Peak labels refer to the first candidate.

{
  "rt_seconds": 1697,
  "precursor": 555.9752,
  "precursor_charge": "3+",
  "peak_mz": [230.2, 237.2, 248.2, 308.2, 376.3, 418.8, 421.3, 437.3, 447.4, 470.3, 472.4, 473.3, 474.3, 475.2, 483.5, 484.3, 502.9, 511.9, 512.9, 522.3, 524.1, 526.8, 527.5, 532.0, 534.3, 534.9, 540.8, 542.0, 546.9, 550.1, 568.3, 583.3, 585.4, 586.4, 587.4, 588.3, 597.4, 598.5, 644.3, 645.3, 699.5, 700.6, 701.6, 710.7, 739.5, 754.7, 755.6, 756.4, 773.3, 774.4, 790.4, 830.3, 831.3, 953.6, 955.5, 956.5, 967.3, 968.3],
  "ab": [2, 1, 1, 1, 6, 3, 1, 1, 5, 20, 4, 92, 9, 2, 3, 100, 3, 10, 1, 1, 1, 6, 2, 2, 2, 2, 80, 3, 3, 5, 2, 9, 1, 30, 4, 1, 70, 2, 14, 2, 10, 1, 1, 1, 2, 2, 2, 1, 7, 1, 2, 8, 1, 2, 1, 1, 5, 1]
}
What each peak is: 376.3 y1, 473.3 y2, 586.4 y3, 699.5 y4, 418.8 y5^2, 447.4 y6^2, 511.9 y7^2, 644.3 b3, 773.3 b4, 830.3 b5, 967.3 b6, 484.3 b6^2, 540.8 b7^2, 597.4 b8^2, 502.9 y7-H2O^2, 550.1 p-H2O^3, 474.3 y2 isotope, 587.4 y3 isotope, 645.3 b3 isotope, 700.6 y4 isotope, 774.4 b4 isotope, 831.3 b5 isotope, 968.3 b6 isotope
Rank 1: (tmt)-AC(nem)DEGHIIPK(tmt) (99%)
Formula: C68[13C]8H122N16[15N]2O21S
Monoisotopic mass: 1664.8962 Da
Explained intensity: 84%
Backbone bonds with an ion: 7 of 9
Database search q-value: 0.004
From protein: Isovaleryl-CoA dehydrogenase, mitochondrial (Ivd, Q9JHI5)

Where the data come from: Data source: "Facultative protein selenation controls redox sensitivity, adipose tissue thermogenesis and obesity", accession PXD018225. Derived from Mus musculus. Cleavage enzyme: trypsin. Instrument: LTQ Orbitrap Velos, CID. Fragment tolerance: 0.5 m/z.